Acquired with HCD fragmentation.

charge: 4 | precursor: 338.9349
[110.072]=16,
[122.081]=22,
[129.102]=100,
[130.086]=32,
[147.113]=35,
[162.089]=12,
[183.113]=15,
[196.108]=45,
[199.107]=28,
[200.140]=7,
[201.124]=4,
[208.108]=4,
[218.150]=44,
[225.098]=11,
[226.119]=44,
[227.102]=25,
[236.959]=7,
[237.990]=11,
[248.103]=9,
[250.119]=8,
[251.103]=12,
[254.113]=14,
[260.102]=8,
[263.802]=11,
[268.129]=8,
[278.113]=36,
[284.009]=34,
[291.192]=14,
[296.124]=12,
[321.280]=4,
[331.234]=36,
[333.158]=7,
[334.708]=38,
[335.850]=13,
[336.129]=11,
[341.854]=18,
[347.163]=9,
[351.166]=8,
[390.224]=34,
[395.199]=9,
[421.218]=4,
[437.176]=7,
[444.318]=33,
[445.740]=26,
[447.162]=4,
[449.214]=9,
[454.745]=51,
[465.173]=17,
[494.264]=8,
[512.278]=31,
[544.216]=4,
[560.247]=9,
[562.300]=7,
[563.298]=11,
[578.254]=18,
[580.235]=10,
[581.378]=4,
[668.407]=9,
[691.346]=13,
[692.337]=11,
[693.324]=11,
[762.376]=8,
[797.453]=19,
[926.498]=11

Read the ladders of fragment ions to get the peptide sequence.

A neutral mass of 1351.710 Da follows from the precursor at m/z 338.9349 with charge 4+.

y series, read from the C-terminus, starting from water plus a proton (19.018):
y1 147.113: +128.095 = K
y2 218.150: +71.037 = A
y3 331.234: +113.084 = L/I
y4 444.318: +113.084 = L/I
y5 581.378: +137.060 = H
y6 668.407: +87.029 = S
y7 797.453: +129.046 = E
y8 926.498: +129.045 = E
From the last y ion up to MH+: 426.22 = unidentified residues

The steps fix [426.22]EESHLLAK, where a mass stands for residues that they leave open. L is written for L/I.

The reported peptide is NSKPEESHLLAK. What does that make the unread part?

426.22 Da is NSKP, whose residues add up to 426.223.
The whole peptide comes to 1351.710 Da, against 1351.710 measured.

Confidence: secure, 99%
Peak labels:
- 147.11: y1 +K
- 218.15: y2 +A
- 331.23: y3 +L
- 444.32: y4 +L
- 581.38: y5 +H
- 291.19: y5^2
- 668.41: y6 +S
- 334.71: y6^2
- 797.45: y7 +E
- 926.50: y8 +E
- 512.28: y9^2 +P
- 341.85: y9^3
- 129.10: y1-H2O
- 130.09: y1-NH3
- 200.14: y2-H2O
- 201.12: y2-NH3
- 390.22: y7-H2O^2
- 454.75: y8-H2O^2
- 580.24: int. PEESH
- 693.32: int. PEESHL
- 110.07: imm. H